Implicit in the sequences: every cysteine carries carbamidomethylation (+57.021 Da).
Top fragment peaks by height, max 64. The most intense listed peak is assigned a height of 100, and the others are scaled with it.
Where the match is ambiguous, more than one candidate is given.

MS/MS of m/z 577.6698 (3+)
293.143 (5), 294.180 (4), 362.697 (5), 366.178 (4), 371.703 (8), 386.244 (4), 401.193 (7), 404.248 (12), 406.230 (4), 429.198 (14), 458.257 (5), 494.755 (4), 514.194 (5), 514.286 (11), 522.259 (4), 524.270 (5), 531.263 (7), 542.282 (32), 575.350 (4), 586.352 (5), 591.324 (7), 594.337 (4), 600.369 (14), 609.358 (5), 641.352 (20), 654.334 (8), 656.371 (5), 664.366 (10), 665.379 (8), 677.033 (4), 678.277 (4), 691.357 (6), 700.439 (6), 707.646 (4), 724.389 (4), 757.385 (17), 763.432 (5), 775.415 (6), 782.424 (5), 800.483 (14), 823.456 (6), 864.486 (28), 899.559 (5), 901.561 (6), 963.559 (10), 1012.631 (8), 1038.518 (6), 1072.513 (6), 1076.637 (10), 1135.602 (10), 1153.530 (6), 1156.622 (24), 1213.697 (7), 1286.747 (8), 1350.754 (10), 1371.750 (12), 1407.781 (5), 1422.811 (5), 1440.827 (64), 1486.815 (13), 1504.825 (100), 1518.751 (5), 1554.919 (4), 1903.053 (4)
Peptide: LLPGHHLVTVM[Oxidation]LSGIK
Probability correct: 99%
Competing matches: -
Mods: oxidation on M11
Formula: C79H135N21O20S
Matched intensity: 56%
Backbone bonds with an ion: 10 of 15
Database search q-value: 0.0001
Termini: one end was not made by the enzyme
Stretches of unproven order: M11-L12, S13-K16
Peak labels:
  404.248 y4
  664.366 y6
  763.432 y7
  864.486 y8
  963.559 y9
  1076.637 y10
  1213.697 y11
  1350.754 y12
  1407.781 y13
  1504.825 y14
  386.244 y4-H2O
  600.369 y6-CH4SO
  800.483 y8-CH4SO
  899.559 y9-CH4SO
  1440.827 y14-CH4SO
  1486.815 y14-H2O
  429.198 int(PGHH)
  542.282 int(PGHHL)
  641.352 int(PGHHLV)

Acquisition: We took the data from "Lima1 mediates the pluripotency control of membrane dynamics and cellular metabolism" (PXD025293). The sample was sourced from Mus musculus. Sample conditions: treatment: proximity-dependent biotinylation of Lima1 interactors; extract: anti-biotin antibody enrichment of biotinylated peptides. Proteins were digested with trypsin. The mass spectrometer used for acquisition was timsTOF Pro. Charge deconvolution was applied to those fragments whose charge was readable.